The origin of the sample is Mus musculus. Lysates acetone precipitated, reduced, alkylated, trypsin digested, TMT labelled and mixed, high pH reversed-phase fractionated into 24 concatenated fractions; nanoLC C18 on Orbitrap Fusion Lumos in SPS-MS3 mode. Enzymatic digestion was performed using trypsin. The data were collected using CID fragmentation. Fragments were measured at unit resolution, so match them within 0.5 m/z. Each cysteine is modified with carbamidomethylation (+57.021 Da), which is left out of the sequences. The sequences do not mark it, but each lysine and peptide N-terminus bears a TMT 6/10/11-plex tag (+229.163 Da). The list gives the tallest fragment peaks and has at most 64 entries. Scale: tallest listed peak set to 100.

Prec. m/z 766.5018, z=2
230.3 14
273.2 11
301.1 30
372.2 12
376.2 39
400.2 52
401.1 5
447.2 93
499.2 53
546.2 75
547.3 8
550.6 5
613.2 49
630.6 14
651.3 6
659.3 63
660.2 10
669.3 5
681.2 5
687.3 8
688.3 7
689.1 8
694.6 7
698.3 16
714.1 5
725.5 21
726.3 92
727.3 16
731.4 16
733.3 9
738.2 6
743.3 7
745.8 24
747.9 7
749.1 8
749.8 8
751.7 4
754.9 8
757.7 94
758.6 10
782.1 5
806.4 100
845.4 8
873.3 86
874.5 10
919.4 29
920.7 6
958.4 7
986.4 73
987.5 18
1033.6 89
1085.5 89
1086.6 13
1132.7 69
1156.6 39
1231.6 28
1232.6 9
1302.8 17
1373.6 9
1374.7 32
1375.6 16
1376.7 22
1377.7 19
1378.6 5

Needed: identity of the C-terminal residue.
Lysine, K.

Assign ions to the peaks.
{"376.2": "y1", "447.2": "y2", "546.2": "y3", "659.3": "y4", "806.4": "y5", "919.4": "y6", "1033.6": "y7", "1132.7": "y8", "1231.6": "y9", "301.1": "b1", "400.2": "b2", "499.2": "b3", "613.2": "b4", "726.3": "b5", "873.3": "b6", "986.4": "b7", "1085.5": "b8", "1156.6": "b9", "273.2": "a1", "372.2": "a2", "698.3": "a5", "845.4": "a6", "958.4": "a7", "757.7": "prec-18^2", "401.1": "b2+i", "547.3": "y3+i", "660.2": "y4+i", "727.3": "b5+i", "874.5": "b6+i", "987.5": "b7+i", "1086.6": "b8+i", "1232.6": "y9+i"}

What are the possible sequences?
AVVNLFLVAK
Certainty: 99%
Competing matches: n/a